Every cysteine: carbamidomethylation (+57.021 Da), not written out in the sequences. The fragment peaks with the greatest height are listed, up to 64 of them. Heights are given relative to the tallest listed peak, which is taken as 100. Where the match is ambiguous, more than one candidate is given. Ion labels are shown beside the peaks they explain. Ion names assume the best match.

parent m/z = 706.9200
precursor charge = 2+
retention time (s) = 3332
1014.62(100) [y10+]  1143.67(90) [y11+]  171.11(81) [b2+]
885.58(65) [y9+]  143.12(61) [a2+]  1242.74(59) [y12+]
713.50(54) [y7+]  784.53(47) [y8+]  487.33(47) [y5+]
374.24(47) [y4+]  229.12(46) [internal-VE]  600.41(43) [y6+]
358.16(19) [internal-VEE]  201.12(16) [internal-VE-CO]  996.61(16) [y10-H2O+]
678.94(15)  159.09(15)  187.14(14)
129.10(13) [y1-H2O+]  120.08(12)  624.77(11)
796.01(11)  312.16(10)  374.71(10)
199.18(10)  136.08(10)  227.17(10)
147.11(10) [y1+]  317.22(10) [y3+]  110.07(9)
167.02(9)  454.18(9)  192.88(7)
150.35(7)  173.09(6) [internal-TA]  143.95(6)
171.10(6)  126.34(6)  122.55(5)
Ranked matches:
1. AVVEETALLLGGLK [probable]
Precursor mass error: -2.3 ppm
Explained intensity: 81%
Backbone bonds with an ion: 11 of 13
From protein: Kelch-like protein 34 (KLHL34, Q8N239)
Residues: 567-580
Taxon: Homo sapiens

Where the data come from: Biological source: Homo sapiens. The spectra were recorded with HCD fragmentation.